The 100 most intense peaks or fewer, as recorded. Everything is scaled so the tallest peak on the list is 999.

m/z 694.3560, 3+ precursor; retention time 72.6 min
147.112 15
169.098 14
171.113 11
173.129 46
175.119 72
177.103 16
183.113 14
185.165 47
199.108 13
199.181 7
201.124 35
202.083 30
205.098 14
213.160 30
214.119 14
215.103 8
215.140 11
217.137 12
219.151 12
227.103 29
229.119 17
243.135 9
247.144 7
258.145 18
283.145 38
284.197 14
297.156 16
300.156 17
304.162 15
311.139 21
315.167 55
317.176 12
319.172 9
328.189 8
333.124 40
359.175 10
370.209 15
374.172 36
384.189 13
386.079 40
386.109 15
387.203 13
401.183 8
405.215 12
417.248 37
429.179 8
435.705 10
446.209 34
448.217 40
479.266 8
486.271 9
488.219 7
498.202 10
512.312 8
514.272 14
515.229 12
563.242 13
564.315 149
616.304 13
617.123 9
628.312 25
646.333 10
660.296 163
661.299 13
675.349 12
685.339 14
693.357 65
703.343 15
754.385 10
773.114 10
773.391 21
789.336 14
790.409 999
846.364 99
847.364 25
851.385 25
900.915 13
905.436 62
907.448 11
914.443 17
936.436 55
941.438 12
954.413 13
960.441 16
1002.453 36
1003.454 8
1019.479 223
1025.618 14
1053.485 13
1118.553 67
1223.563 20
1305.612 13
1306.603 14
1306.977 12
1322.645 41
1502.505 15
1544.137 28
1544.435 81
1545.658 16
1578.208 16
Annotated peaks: y6 790.409; y8 1019.479; y4 564.315; y1 175.119; y9 1118.553; y7 905.436; b3 315.167; a2 173.129; y11 1322.645; int(SNM) 333.124; y3 417.248; int(PEF) 374.172; y8-NH3 1002.453; b2 201.124; b4 446.209; int(SN) 202.083; int(PE) 227.103; b6-H2O 628.312; y6-NH3 773.391; int(SLG) 258.145; b3-H2O 297.156; int(GF-CO) 177.103; y2 304.162; int(VN) 214.119; int(GF) 205.098; b2-H2O 183.113; int(PE-CO) 199.108; y11-NH3 1305.612; y5-H2O 675.349; int(FV-CO) 219.151; int(SLGF) 405.215; int(IE-CO) 215.140; int(LG) 171.113; int(NMI) 359.175; b6 646.333; int(IE) 243.135; b4-NH3 429.179; y8-NH3 iso1 1003.454; int(FV) 247.144
Call: ISNMISLGFVNDPEFIER
Confidence in the match: fairly high, 90%
Chemical formula: C93H145N23O29S
Precursor mass error: +7.8 ppm
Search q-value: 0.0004
Neutral mass: 2080.046 Da

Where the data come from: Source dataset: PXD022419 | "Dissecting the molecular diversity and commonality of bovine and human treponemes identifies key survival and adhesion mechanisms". Conditions of this sample: organism: Treponema phagedenis; material: cell pellet. Proteins were digested with trypsin. The spectra were recorded on Q Exactive.